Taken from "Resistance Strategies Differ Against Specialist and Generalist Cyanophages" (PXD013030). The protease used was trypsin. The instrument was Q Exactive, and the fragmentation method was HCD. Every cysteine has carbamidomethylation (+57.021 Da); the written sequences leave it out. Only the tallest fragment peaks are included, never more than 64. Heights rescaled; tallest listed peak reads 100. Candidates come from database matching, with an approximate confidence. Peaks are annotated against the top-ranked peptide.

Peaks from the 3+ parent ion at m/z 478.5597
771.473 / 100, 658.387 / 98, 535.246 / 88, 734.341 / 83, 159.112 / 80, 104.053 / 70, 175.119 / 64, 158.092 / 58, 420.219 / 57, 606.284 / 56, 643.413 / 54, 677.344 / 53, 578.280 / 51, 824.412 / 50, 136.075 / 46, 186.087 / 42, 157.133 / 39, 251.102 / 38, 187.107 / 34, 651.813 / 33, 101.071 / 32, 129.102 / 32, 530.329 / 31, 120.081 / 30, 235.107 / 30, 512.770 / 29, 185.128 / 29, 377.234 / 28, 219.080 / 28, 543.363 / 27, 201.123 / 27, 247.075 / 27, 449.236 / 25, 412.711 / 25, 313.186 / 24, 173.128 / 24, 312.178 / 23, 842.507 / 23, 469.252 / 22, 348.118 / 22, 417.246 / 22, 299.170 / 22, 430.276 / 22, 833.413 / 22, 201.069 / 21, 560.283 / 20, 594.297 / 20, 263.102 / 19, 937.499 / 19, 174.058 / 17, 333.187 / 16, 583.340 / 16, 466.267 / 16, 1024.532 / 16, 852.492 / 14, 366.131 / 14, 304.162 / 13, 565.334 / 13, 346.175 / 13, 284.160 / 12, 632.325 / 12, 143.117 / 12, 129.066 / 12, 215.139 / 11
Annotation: imm. M (104.053), imm. F (120.081), imm. Y (136.075), y1-NH3 (158.092), y1 (175.119), a2 (219.080), b2 (247.075), y2 (312.178), int DYS-H2O (348.118), int DYS (366.131), y6 2+ (412.711), y3 (449.236), y7 2+ (469.252), y8 2+ (512.770), y4 (578.280), y9 2+ (594.297), y10 2+ (651.813), y5 (677.344), y6 (824.412), y7 (937.499), y8 (1024.532)
Peptide call: MDYSLFVEHHR, probability 0.99
Mods: none
Molecular formula: C64H92N18O18S
Theoretical neutral mass: 1432.6558 Da
Precursor mass error: +1.0 ppm
Matched intensity: 34%
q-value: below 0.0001
Order taken from the database: none
Likely interfering peptide: LAQLLLER/2 at m/z 478.30, with b2 (185.128), y2 (304.162), b3 (313.186), y3 (417.246), y4 (530.329), y5 (643.413), y6 (771.473), y7 (842.507)